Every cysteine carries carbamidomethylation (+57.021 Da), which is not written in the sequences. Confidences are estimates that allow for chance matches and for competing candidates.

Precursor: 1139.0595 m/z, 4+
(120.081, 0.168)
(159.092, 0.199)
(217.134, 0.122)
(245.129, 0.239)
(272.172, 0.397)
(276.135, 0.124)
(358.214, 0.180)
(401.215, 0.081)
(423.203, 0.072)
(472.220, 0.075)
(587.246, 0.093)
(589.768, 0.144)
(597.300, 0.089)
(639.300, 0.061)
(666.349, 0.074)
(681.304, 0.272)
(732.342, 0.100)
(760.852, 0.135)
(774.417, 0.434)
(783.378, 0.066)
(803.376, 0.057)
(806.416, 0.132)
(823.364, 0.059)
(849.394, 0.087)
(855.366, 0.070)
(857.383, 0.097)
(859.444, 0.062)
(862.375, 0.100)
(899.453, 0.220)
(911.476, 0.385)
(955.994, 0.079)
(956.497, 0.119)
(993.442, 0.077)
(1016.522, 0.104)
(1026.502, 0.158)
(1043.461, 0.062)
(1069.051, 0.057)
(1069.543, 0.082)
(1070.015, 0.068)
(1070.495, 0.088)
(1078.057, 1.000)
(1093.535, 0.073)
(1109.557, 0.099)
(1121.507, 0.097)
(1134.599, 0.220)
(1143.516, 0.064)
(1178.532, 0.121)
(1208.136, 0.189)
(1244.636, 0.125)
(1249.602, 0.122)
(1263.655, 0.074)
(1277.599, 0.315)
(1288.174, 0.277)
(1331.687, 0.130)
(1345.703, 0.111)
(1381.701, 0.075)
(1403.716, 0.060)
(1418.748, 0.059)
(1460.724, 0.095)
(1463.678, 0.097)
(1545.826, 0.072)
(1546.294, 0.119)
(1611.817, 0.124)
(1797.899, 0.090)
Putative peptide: TYRMEPAGSQGVWGLDDFQFLPFIWGSSQLIDHPYLEPR
How sure: 0.99
Next best: -
Modifications: none
Formula: C212H302N52O59S
Calculated monoisotopic mass: 4552.1950 Da
Precursor error: +3.0 ppm
Intensity explained: 76%
Cleavages seen: 21 of 38
From protein: Serine/threonine-protein phosphatase 2A activator (PTPA, Q15257)
Species: Homo sapiens
Neutral mass: 4552.209 Da
Order not fixed by the main ion series: T1-E5, P6-A7, G8-S9, F18-Q19, P22-F23, G26-I31, P34-L36, P38-R39
Identified fragments:
(120.081, 0.168) <imm F>
(159.092, 0.199) <imm W>
(217.134, 0.122) <int(PF-CO)>
(245.129, 0.239) <int(PF)>
(272.172, 0.397) <y2>
(276.135, 0.124) <int(FQ)>
(358.214, 0.180) <int(FLP)>
(401.215, 0.081) <y3>
(423.203, 0.072) <int(FQF)>
(472.220, 0.075) <int(WGLD)>
(587.246, 0.093) <?>
(589.768, 0.144) <b11++>
(597.300, 0.089) <?>
(639.300, 0.061) <b12++>
(666.349, 0.074) <?>
(681.304, 0.272) <b5>
(732.342, 0.100) <b13++>
(760.852, 0.135) <b14++>
(774.417, 0.434) <y6>
(783.378, 0.066) <?>
(803.376, 0.057) <?>
(806.416, 0.132) <y14++>
(823.364, 0.059) <?>
(849.394, 0.087) <b7>
(855.366, 0.070) <?>
(857.383, 0.097) <?>
(859.444, 0.062) <?>
(862.375, 0.100) <?>
(899.453, 0.220) <y15++>
(911.476, 0.385) <y7>
(955.994, 0.079) <y16++>
(956.497, 0.119) <y16++ 13C>
(993.442, 0.077) <b9>
(1016.522, 0.104) <?>
(1026.502, 0.158) <y8>
(1043.461, 0.062) <?>
(1069.051, 0.057) <y18-H2O++>
(1069.543, 0.082) <y18-NH3++>
(1070.015, 0.068) <?>
(1070.495, 0.088) <?>
(1078.057, 1.000) <y18++>
(1093.535, 0.073) <?>
(1109.557, 0.099) <?>
(1121.507, 0.097) <b10>
(1134.599, 0.220) <y19++>
(1143.516, 0.064) <b20++>
(1178.532, 0.121) <b11>
(1208.136, 0.189) <y20++>
(1244.636, 0.125) <?>
(1249.602, 0.122) <a12>
(1263.655, 0.074) <y21-NH3++>
(1277.599, 0.315) <b12>
(1288.174, 0.277) <?>
(1331.687, 0.130) <?>
(1345.703, 0.111) <y22++>
(1381.701, 0.075) <?>
(1403.716, 0.060) <?>
(1418.748, 0.059) <?>
(1460.724, 0.095) <y24++>
(1463.678, 0.097) <b13>
(1545.826, 0.072) <?>
(1546.294, 0.119) <?>
(1611.817, 0.124) <y14>
(1797.899, 0.090) <y15>

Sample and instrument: The sample under study is from Homo sapiens. Digestion protease: trypsin. Peptides were fragmented with HCD.